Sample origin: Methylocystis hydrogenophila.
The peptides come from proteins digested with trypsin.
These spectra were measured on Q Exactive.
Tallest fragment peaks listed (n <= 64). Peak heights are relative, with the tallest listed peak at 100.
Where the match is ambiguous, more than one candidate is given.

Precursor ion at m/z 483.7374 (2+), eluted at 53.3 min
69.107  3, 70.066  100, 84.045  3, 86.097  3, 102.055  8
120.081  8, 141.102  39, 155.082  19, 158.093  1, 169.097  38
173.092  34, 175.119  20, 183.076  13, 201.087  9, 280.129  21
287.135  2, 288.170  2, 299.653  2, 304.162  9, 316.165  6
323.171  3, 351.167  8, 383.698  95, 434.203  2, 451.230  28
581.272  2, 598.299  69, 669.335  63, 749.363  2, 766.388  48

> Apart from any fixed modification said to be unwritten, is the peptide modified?
No modification to report.

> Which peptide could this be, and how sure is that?
EAPAFFER
Probability: 99%

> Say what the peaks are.
70.066	Imm-P
84.045	Imm-E-H2O
102.055	a1
120.081	Imm-F
141.102	int AP-CO
158.093	y1-NH3
169.097	int AP
173.092	a2
175.119	y1
183.076	b2-H2O
201.087	b2
280.129	b3-H2O
287.135	y2-NH3
299.653	y4++
304.162	y2
316.165	int PAF
351.167	b4-H2O
383.698	y6++
434.203	y3-NH3
451.230	y3
581.272	y4-NH3
598.299	y4
669.335	y5
749.363	y6-NH3
766.388	y6